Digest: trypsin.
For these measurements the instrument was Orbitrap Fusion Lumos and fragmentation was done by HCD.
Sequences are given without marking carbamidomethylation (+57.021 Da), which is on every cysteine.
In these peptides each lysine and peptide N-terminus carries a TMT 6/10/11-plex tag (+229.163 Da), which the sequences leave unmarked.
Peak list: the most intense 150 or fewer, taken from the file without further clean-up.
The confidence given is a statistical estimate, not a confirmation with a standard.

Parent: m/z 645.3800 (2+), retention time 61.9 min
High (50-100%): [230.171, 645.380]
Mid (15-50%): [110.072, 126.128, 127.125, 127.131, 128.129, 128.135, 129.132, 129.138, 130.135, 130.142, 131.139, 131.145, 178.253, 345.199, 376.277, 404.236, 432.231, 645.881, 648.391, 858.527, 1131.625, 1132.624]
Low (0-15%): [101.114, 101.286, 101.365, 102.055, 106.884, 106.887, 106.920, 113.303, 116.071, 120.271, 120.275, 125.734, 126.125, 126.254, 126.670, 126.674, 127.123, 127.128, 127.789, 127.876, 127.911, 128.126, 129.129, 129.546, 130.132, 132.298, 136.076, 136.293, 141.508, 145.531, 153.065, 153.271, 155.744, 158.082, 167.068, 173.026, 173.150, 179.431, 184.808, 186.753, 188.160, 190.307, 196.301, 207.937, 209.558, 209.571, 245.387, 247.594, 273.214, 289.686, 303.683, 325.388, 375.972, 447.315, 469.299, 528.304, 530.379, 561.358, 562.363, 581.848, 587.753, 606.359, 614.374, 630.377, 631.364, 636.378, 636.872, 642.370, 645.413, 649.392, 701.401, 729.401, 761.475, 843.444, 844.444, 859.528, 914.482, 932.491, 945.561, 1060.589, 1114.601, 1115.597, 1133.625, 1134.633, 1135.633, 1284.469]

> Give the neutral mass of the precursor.
1288.745 Da [(m/z − 1.00728) × 2].

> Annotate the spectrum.
376.28 y1, 447.32 y2, 561.36 y3, 648.39 y4, 761.48 y5, 858.53 y6, 945.56 y7, 345.20 b1, 432.23 b2, 642.37 b4, 729.40 b5, 843.44 b6, 914.48 b7, 630.38 y4-H2O, 631.36 y4-NH3, 404.24 a2, 614.37 a4, 701.40 a5, 636.38 precursor-H2O++, 636.87 precursor-NH3++, 645.38 precursor++, 230.17 cleaved tag, 126.13 reporter, 126.13 reporter, 127.12 reporter, 127.13 reporter, 127.13 reporter, 127.13 reporter, 128.13 reporter, 128.13 reporter, 128.14 reporter, 129.13 reporter, 129.13 reporter, 129.14 reporter, 130.13 reporter, 130.14 reporter, 130.14 reporter, 131.14 reporter, 131.15 reporter, 562.36 y3 M+1, 645.88 precursor++ M+1, 649.39 y4 M+1, 844.44 b6 M+1, 859.53 y6 M+1

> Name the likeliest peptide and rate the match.
DSPISNAK - confident, 99%

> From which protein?
Peptidase M29 aminopeptidase II (Dhaf_2902, B8FYK2), residues 322 to 329.

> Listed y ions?
y1, y2, y3, y4, y5, y6 and y7.